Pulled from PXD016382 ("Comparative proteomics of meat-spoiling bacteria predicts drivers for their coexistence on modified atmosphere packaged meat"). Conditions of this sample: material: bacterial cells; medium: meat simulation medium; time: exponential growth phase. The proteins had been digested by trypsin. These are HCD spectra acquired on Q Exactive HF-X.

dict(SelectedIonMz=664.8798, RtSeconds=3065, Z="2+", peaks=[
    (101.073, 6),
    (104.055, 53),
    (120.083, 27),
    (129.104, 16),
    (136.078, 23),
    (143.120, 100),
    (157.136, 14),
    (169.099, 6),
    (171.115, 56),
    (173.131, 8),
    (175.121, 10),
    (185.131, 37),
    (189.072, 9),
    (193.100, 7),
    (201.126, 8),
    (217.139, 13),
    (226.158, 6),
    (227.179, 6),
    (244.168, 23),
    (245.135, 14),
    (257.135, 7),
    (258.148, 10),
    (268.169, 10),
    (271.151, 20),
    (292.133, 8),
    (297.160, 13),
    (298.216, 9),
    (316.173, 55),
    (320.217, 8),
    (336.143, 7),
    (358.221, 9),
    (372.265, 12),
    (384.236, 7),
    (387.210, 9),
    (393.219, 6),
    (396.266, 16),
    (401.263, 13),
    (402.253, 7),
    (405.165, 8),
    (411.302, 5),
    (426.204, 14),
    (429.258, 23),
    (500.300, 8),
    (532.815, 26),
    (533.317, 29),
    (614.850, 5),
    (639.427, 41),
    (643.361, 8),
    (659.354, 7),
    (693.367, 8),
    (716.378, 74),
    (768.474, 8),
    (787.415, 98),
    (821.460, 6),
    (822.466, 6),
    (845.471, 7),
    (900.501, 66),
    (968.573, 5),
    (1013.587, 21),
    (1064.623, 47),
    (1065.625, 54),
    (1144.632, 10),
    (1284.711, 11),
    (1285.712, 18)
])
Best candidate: LAMLLAGQENIR (confident)
Modifications: none
Molecular formula: C57H101N17O17S
Precursor error: +12.7 ppm
Bond coverage: 8 of 11
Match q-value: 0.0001
Precursor neutral mass: 1327.745 Da
Residues whose order the peaks leave open: L1-A2, Q8-E9, N10-I11
Peak labels:
- 175.121: y1
- 402.253: y3
- 659.354: y5
- 716.378: y6
- 787.415: y7
- 900.501: y8
- 1013.587: y9
- 1144.632: y10
- 185.131: b2
- 316.173: b3
- 429.258: b4
- 157.136: a2
- 401.263: a4
- 298.216: int. LLA
- 358.221: int. MLL
- 101.073: imm(Q)
- 104.055: imm(M)
Likely interfering peptide: AVMGFSIGYPAQEPGIKPK (3+), giving b2 171.115, y2 244.168, y3 372.265, y6 639.427, y7 768.474, y10 1064.623, y12 1284.711